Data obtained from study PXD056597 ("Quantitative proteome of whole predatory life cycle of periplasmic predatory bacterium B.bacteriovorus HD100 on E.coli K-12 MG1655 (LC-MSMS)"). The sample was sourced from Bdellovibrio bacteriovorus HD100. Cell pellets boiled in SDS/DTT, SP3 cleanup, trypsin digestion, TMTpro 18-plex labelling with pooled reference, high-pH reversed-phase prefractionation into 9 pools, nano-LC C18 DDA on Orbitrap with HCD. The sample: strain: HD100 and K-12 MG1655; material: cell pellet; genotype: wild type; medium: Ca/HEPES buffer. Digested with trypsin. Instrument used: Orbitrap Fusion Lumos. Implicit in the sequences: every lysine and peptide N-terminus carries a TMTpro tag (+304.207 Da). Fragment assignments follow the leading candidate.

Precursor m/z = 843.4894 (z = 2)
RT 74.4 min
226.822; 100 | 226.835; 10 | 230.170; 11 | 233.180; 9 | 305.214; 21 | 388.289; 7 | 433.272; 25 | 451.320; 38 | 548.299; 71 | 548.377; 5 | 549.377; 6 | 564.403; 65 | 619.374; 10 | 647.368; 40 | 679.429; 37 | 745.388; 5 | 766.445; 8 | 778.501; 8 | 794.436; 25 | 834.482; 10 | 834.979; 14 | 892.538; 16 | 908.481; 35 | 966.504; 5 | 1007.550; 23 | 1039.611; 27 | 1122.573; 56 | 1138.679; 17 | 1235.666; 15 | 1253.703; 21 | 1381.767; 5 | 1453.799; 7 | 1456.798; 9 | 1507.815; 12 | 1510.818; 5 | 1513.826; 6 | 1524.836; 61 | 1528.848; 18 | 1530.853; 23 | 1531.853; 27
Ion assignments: 548.299 (b2); 564.403 (y2); 1122.573 (b7); 647.368 (b3); 451.320 (y1); 679.429 (y3); 908.481 (b5); 1039.611 (y6); 433.272 (b1); 794.436 (b4); 1007.550 (b6); 305.214 (tag ion); 1253.703 (y8); 1138.679 (y7); 892.538 (y5); 1235.666 (b8); 834.979 (precursor-NH3++); 834.482 (precursor-H2O++); 619.374 (a3); 766.445 (a4); 778.501 (y4)
Match: QDVFNVDLK
Probability correct: 99%
Molecular formula: C64[13C]14H126N14[15N]4O22; Error: -0.2 ppm; Cleavages seen: 8 of 8; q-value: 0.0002; Source protein: Two-component response regulator (Bd2402, Q6MKI8); Taxon: Bdellovibrio bacteriovorus